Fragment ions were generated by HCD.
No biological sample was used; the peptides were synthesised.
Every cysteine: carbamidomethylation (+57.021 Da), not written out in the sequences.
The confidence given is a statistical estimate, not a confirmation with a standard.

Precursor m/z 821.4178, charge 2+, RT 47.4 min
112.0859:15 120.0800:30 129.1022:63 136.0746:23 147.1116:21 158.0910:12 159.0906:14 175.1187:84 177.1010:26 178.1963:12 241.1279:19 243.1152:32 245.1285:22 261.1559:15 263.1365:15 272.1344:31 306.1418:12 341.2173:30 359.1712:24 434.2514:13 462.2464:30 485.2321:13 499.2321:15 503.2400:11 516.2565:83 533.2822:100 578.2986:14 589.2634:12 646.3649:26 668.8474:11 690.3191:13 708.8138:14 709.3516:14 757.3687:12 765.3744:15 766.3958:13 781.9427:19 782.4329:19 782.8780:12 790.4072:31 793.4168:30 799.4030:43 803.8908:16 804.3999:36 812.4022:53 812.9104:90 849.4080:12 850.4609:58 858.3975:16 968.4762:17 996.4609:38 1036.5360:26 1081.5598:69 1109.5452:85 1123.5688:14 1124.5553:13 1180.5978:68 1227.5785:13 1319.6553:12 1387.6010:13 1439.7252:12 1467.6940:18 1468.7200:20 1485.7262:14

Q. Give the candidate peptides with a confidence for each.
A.
  GFTRGSWGFLPFNR [very strong, 99%]

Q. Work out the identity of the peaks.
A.
immonium R-NH3 112.0859
immonium F 120.0800
y1-NH3 158.0910
immonium W 159.0906
y1 175.1187
a2 177.1010
int PF 245.1285
y2-NH3 272.1344
b3 306.1418
int PFN 359.1712
a4 434.2514
b4 462.2464
y4-NH3 516.2565
y4 533.2822
b6-NH3 589.2634
y5 646.3649
y11²⁺ 668.8474
prec-H2O²⁺ 812.4022
prec-NH3²⁺ 812.9104
b8 849.4080
y7 850.4609
a9 968.4762
b9 996.4609
y8 1036.5360
a10 1081.5598
b10 1109.5452
y9 1123.5688
y10 1180.5978
y11-NH3 1319.6553
a13 1439.7252
b13 1467.6940

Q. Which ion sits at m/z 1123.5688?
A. m/z 1123.5688 is y9: the last 9 residues (SWGFLPFNR), charge 1+.

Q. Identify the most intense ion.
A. m/z 533.2822 is assigned as y4, that is, the last 4 residues (PFNR), charge 1+.